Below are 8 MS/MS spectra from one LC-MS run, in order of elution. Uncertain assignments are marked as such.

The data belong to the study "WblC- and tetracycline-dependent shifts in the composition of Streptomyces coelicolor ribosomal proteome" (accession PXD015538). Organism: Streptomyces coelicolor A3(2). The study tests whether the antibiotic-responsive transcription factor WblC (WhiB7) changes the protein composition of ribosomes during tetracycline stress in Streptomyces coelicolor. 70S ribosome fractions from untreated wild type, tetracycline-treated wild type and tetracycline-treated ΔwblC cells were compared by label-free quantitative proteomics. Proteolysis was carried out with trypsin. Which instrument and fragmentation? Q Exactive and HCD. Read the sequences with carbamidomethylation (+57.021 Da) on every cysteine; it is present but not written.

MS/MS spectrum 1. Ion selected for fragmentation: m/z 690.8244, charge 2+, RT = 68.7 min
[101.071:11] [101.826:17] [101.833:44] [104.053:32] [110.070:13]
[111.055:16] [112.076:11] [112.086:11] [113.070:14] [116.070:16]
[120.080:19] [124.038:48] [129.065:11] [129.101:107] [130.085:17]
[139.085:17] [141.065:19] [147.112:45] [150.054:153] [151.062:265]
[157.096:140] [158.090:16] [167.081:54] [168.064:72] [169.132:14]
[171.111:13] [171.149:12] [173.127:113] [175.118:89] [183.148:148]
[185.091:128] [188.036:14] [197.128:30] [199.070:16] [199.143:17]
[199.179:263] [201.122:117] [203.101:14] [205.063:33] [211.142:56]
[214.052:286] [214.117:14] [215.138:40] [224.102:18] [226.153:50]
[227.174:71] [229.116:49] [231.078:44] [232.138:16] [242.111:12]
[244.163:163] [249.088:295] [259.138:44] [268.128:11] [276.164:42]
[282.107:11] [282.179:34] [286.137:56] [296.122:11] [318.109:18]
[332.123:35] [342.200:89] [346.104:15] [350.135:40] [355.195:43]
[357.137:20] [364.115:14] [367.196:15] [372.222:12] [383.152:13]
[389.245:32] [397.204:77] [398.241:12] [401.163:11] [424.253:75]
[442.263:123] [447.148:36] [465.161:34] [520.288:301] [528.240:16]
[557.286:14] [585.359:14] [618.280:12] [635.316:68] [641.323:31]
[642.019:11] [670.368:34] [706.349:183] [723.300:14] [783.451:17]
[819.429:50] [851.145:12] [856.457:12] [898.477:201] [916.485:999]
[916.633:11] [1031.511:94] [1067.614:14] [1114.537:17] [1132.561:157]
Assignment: TM[+15.9949]TDPIADMLTR
Certainty: confident, 99%
Monoisotopic mass: 1379.6425 Da
Precursor error: -6.0 ppm
Taxon: Streptomyces coelicolor
Peak assignments:
- 104.05: immonium M
- 112.09: immonium R-NH3
- 158.09: y1-NH3
- 175.12: y1
- 183.15: internal PI-CO
- 185.09: b2-CH4SO
- 197.13: internal LT-H2O
- 211.14: internal PI
- 215.14: internal LT
- 231.08: b2-H2O
- 249.09: b2
- 259.14: y2-NH3
- 276.16: y2
- 282.18: internal PIA
- 286.14: b3-CH4SO
- 318.11: internal ADM
- 332.12: b3-H2O
- 346.10: internal M[+15.9949]TD-H2O
- 350.14: b3
- 364.12: internal M[+15.9949]TD
- 372.22: y3-NH3
- 389.25: y3
- 397.20: internal DPIA
- 401.16: b4-CH4SO
- 447.15: b4-H2O
- 465.16: b4
- 520.29: y4
- 618.28: y5-NH3
- 635.32: y5
- 641.32: internal PIADML
- 706.35: y6
- 819.43: y7
- 898.48: y8-H2O
- 916.49: y8
- 1031.51: y9
- 1114.54: y10-H2O
- 1132.56: y10

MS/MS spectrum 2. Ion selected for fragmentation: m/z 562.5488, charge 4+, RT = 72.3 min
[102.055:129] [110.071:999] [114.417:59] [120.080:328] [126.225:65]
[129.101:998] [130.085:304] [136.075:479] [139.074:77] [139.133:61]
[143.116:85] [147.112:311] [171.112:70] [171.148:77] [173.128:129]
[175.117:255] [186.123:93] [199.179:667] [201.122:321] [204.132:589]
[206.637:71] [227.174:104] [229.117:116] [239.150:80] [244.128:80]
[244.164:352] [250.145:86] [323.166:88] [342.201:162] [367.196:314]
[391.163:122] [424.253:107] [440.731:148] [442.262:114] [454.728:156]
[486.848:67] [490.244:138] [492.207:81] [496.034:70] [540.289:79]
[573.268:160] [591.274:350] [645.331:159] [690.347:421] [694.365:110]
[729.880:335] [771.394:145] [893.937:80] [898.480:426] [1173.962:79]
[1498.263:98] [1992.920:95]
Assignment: M[+15.9949]DKTVVVAVEDRVTHALYGK
Certainty: probable, 90%
Monoisotopic mass: 2246.1729 Da
Precursor error: -3.0 ppm
Taxon: Streptomyces coelicolor
Peak assignments:
- 102.06: immonium E
- 110.07: immonium H
- 129.10: y1-H2O
- 130.09: y1-NH3
- 136.08: immonium Y
- 143.12: internal VA-CO
- 147.11: y1
- 171.11: internal VA
- 173.13: internal TV-CO
- 186.12: y2-H2O
- 201.12: internal TV
- 204.13: y2
- 229.12: internal VE
- 244.13: internal DK
- 367.20: y3
- 391.16: b3
- 492.21: b4
- 573.27: b5-H2O
- 591.27: b5
- 690.35: b6
- 694.37: y12²⁺
- 729.88: b13²⁺
- 771.39: b7-H2O

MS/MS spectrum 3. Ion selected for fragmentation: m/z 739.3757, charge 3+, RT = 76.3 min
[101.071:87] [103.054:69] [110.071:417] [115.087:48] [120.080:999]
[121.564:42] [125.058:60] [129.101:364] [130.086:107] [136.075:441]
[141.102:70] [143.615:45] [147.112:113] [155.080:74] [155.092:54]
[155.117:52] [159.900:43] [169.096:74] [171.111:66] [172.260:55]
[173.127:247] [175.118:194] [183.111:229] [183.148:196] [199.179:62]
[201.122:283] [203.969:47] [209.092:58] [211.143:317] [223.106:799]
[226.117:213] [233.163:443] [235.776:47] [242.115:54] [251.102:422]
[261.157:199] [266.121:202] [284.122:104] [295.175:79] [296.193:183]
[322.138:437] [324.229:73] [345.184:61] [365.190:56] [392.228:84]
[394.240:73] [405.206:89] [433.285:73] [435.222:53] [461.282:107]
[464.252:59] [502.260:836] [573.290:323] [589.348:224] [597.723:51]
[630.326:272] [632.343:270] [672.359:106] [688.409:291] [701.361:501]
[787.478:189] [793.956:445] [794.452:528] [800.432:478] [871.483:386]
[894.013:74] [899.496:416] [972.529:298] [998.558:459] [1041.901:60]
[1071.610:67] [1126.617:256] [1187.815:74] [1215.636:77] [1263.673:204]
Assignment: SYALLDENKYTFVVAPGSNK
Certainty: probable, 90%
Monoisotopic mass: 2215.1161 Da
Precursor error: -4.9 ppm
Taxon: Streptomyces coelicolor
Peak assignments:
- 120.08: immonium F
- 129.10: y1-H2O
- 130.09: y1-NH3
- 136.08: immonium Y
- 147.11: y1
- 223.11: a2
- 226.12: internal APG
- 251.10: b2
- 261.16: y2
- 322.14: b3
- 405.21: y4
- 435.22: b4
- 502.26: y5
- 573.29: y6
- 672.36: y7

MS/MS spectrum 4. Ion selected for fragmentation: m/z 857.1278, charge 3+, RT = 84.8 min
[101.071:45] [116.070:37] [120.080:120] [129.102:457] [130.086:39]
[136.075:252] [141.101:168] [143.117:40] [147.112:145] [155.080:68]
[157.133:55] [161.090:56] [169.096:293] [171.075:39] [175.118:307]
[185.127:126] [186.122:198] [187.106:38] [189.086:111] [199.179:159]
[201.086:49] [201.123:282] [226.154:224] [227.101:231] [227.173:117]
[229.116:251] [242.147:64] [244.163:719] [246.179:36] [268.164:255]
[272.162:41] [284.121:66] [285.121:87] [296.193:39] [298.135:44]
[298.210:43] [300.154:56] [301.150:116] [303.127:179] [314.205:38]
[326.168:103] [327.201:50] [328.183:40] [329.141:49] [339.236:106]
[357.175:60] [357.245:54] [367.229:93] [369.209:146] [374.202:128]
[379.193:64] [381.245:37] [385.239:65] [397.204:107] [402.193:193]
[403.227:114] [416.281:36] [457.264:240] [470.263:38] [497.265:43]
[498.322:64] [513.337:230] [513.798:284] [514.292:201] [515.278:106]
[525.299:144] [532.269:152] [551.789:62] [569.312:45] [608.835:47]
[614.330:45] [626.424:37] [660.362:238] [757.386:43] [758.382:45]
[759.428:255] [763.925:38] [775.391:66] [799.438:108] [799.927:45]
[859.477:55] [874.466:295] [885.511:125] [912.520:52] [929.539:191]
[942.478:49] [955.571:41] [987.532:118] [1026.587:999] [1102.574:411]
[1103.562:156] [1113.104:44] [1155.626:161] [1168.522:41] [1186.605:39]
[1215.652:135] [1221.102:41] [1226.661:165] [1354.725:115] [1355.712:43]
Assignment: KPEGIYSVIDLQAEPAVVKELDR
Certainty: confident, 99%
Monoisotopic mass: 2568.3799 Da
Precursor error: -7.1 ppm
Taxon: Streptomyces coelicolor
Peak assignments:
- 101.07: immonium Q
- 136.08: immonium Y
- 169.10: b3-H2O²⁺
- 175.12: y1
- 187.11: internal SV
- 201.09: internal AE
- 201.12: internal ID-CO
- 226.15: b2
- 227.10: internal PE
- 229.12: internal ID
- 242.15: internal LQ
- 268.16: internal PAV
- 284.12: internal PEG
- 298.14: internal AEP
- 300.15: internal EGI
- 327.20: a3
- 328.18: internal VID
- 329.14: internal QAE
- 357.18: internal DLQ
- 367.23: internal PAVV
- 379.19: b7-H2O²⁺
- 397.20: internal PEGI
- 403.23: y3
- 513.80: y9²⁺
- 525.30: b5
- 532.27: y4
- 551.79: b10²⁺
- 569.31: y10-H2O²⁺
- 660.36: y5
- 757.39: b7-H2O
- 759.43: y6
- 775.39: b7
- 874.47: b8
- 912.52: y8-NH3
- 929.54: y8
- 987.53: b9
- 1026.59: y9
- 1102.57: b10
- 1155.63: y10
- 1215.65: b11
- 1226.66: y11
- 1354.73: y12

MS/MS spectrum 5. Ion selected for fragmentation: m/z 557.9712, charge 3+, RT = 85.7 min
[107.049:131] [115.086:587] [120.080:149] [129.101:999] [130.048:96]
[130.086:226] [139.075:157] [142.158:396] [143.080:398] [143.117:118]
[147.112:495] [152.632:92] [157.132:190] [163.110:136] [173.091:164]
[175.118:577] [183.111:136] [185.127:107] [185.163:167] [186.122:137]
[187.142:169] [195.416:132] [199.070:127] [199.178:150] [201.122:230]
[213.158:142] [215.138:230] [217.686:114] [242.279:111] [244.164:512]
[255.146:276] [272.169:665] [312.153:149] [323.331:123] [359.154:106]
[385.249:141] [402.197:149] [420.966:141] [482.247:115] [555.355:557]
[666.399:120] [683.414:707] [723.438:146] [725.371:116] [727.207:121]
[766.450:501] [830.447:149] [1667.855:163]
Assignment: AADTLVTAVM[+15.9949]QGLLPR
Certainty: confident, 99%
Monoisotopic mass: 1670.9025 Da
Precursor error: -6.4 ppm
Taxon: Streptomyces coelicolor
Peak assignments:
- 115.09: a2
- 143.08: b2
- 175.12: y1
- 255.15: y2-NH3
- 272.17: y2
- 359.15: b4
- 385.25: y3
- 555.36: y5
- 683.41: y6
- 725.37: b8-H2O
- 766.45: y7-CH4SO
- 830.45: y7

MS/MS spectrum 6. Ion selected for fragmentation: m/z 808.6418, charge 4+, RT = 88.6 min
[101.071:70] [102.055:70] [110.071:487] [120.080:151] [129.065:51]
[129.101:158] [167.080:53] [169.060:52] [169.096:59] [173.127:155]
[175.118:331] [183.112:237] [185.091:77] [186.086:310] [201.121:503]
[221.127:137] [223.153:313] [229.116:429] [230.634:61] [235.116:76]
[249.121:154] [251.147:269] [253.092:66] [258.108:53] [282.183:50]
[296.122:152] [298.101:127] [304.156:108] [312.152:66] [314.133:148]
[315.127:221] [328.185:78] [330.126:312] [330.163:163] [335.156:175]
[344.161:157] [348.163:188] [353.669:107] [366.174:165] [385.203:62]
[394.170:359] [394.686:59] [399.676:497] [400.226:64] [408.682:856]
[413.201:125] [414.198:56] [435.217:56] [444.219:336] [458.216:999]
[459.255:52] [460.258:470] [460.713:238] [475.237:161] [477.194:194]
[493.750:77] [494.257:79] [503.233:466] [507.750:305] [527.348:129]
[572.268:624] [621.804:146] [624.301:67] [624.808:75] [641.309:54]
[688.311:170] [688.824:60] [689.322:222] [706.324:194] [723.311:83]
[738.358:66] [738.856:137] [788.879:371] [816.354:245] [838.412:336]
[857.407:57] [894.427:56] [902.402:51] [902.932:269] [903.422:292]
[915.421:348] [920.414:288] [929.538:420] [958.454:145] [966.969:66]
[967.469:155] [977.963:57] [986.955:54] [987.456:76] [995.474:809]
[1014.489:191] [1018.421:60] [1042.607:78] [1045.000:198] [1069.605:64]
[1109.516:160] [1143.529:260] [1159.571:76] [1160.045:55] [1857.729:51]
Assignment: HIDHPSEVVEVGQEVTVEVLDVDMDRER
Certainty: confident, 99%
Monoisotopic mass: 3230.5514 Da
Precursor error: -4.1 ppm
Taxon: Streptomyces coelicolor
Peak assignments:
- 101.07: immonium Q
- 102.06: immonium E
- 110.07: immonium H
- 167.08: internal PS-H2O
- 173.13: internal VT-CO
- 175.12: y1
- 183.11: internal VT-H2O
- 185.09: internal PS
- 186.09: internal GQ
- 201.12: internal VT
- 223.15: a2
- 229.12: internal ID
- 230.63: y3²⁺
- 235.12: internal HP
- 251.15: b2
- 253.09: internal DH
- 258.11: internal QE
- 296.12: internal PSE-H2O
- 304.16: y2
- 312.15: internal EVT-H2O
- 314.13: internal PSE
- 315.13: internal GQE
- 328.19: internal EVV
- 330.13: internal DVD
- 330.16: internal EVT
- 335.16: b6-H2O²⁺
- 344.16: b6²⁺
- 348.16: b3-H2O
- 353.67: y5²⁺
- 366.17: b3
- 385.20: internal VEVG
- 399.68: b7-H2O²⁺
- 408.68: b7²⁺
- 413.20: internal PSEV
- 414.20: internal EVGQ
- 458.22: b8²⁺
- 460.26: y3
- 460.71: y7²⁺
- 475.24: a4
- 503.23: b4
- 507.75: b9²⁺
- 572.27: b10²⁺
- 621.80: b11²⁺
- 624.30: y10²⁺
- 624.81: y10²⁺ iso1
- 641.31: b12-H2O²⁺
- 688.31: y5-H2O
- 688.82: y11²⁺
- 706.32: y5
- 738.36: y12²⁺
- 788.88: y13²⁺
- 816.35: b7
- 838.41: y14²⁺
- 894.43: y15-NH3²⁺
- 902.40: y7-H2O
- 902.93: y15²⁺
- 915.42: b8
- 920.41: y7
- 958.45: y16-NH3²⁺
- 966.97: y16²⁺
- 986.96: y17-NH3²⁺
- 987.46: y17-NH3²⁺ iso1
- 995.47: y17²⁺
- 1014.49: b9
- 1018.42: y8-NH3
- 1045.00: y18²⁺
- 1109.52: y19²⁺
- 1143.53: b10

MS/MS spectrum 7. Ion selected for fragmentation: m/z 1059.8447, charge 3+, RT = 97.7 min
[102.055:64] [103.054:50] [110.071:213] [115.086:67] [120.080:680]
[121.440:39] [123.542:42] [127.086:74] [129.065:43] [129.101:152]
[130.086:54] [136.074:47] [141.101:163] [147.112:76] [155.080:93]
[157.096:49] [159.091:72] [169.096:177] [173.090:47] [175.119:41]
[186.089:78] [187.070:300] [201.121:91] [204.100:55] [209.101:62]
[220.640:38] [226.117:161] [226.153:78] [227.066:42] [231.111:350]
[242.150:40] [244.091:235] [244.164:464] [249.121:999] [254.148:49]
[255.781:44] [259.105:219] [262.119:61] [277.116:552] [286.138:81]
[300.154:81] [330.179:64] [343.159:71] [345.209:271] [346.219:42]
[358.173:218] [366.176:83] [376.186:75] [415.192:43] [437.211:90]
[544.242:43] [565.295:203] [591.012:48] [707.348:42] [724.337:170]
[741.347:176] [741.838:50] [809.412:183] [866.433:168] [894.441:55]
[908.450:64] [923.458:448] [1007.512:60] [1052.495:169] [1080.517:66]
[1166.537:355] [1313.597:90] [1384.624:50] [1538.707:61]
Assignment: EFVGEGITWAHLDIAGPAFNEGGPFGYTPK
Certainty: probable, 90%
Monoisotopic mass: 3176.5244 Da
Precursor error: -3.8 ppm
Taxon: Streptomyces coelicolor
Peak assignments:
- 102.06: a1
- 110.07: immonium H
- 120.08: immonium F
- 127.09: internal GP-CO
- 129.07: internal AG
- 129.10: y1-H2O
- 130.09: y1-NH3
- 136.07: immonium Y
- 141.10: internal PA-CO
- 147.11: y1
- 155.08: internal GP
- 157.10: internal VG
- 159.09: immonium W
- 169.10: internal PA
- 187.07: internal GE
- 209.10: internal AH
- 226.12: internal AGP
- 226.15: y2-H2O
- 242.15: internal IAG
- 244.09: internal NE
- 244.16: y2
- 249.12: a2
- 259.11: b2-H2O
- 277.12: b2
- 286.14: internal VGE
- 300.15: internal EGI
- 343.16: internal VGEG
- 345.21: y3
- 358.17: b3-H2O
- 366.18: internal HLD
- 376.19: b3
- 415.19: b4-H2O
- 437.21: internal AHLD
- 544.24: b5-H2O
- 565.30: y5
- 741.35: y14²⁺
- 809.41: y7
- 866.43: y8
- 923.46: y9
- 1052.50: y10
- 1166.54: y11
- 1313.60: y12
- 1384.62: y13
- 1538.71: y15

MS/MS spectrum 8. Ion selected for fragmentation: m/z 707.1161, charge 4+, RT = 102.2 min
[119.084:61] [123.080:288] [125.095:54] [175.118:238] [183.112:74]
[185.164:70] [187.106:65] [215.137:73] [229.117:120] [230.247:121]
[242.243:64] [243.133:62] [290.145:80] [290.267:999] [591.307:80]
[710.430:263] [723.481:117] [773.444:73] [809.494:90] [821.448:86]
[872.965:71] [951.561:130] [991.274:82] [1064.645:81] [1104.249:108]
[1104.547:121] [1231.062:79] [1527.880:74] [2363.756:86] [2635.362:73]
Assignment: LDALTDSTSVDAGSLADELAAVTALLHR
Certainty: possible, 60%
Other candidates: anything else, possible, 40%
Peak assignments:
- 175.12: y1
- 229.12: b2
- 710.43: y6
- 809.49: y7
- 951.56: y9
- 1064.65: y10